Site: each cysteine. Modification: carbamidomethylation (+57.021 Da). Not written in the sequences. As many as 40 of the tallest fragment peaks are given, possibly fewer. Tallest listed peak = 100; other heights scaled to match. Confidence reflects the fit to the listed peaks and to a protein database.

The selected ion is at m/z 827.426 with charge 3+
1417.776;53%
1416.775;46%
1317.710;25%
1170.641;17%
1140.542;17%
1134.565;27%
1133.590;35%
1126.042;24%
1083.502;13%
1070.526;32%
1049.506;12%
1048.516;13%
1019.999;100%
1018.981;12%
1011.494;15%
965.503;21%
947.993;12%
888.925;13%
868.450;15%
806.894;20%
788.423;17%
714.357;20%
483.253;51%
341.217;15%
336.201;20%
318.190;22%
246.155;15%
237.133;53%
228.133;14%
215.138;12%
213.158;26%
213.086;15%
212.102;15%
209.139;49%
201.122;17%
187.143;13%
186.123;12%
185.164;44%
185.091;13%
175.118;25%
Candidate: LVQTPLTDRCYLTMTQALEAR, probable, 90%
Chemical formula: C106H178N30O34S2 | Calculated monoisotopic mass: 2479.2563 Da | Backbone bonds with an ion: 8 of 20 | From protein: Cytoplasmic dynein 1 heavy chain 1 (DYNC1H1, A0A671V6I0) | Protein's organism: Sparus aurata | Stretches of unproven order: L1-V2, P5-D8, R9-Y11, L12-M14, T15-E19
Peaks accounted for: y1 at 175.118, a2 at 185.164, internal LT-CO at 187.143, b2 at 213.158, internal LT at 215.138, internal VQ at 228.133, y2 at 246.155, b3 at 341.217, y7 at 788.423, y13^2+ at 806.894, b15-NH3^2+ at 888.925, y17-NH3^2+ at 1011.494, y17^2+ at 1019.999, y18^2+ at 1070.526, y19-NH3^2+ at 1126.042, y10 at 1133.590

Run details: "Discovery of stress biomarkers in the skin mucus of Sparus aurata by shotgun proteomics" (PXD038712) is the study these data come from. Species sampled: Sparus aurata. Recorded for this sample: material: skin mucus; treatment: hypoxia. The sample was digested using trypsin. Mass spectrometer used: Q Exactive.